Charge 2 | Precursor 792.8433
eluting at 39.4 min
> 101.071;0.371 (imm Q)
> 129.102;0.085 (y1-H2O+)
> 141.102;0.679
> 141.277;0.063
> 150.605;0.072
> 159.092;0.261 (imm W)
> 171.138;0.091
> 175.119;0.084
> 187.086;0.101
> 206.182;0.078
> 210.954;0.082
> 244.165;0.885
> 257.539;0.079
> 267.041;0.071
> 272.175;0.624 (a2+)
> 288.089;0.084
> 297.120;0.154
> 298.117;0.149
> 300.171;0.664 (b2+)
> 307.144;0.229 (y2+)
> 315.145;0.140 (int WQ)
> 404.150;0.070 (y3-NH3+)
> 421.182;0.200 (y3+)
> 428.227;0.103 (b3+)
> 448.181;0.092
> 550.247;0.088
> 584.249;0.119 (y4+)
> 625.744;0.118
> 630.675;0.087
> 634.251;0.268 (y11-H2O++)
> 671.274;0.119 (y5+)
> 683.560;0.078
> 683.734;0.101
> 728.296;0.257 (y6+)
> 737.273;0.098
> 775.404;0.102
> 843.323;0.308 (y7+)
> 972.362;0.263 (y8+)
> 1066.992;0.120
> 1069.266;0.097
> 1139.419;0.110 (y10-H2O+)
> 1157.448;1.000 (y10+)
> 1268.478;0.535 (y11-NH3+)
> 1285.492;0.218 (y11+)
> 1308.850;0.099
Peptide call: IWQGQEDGSYNC[Carbamidomethyl]K (prob. 99%)
Mods: carbamidomethylation on C12; Intensity explained: 61%; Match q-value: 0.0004; Source protein: Pre-mRNA-processing factor 19 (Mp_4g08560, A0AAF6B7T1); Order taken from the database: I1-W2, G4-Q5, C12-K13

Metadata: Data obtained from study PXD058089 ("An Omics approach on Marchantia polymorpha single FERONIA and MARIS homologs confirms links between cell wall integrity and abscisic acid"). Material from Marchantia polymorpha was analysed. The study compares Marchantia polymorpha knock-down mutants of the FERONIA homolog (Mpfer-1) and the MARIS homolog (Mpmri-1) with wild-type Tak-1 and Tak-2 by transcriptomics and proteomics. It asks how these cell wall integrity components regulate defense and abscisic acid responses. Recorded for this sample: run type: fraction series; material: thallus with rhizoids; pooled conditions: Tak-1, Tak-2, Mpfer-1, Mpmri-1; extract: strong cation exchange fractionation; fraction: SCX fraction 5. The protease used was trypsin. Acquisition details: instrument Q Exactive Plus, fragmentation HCD.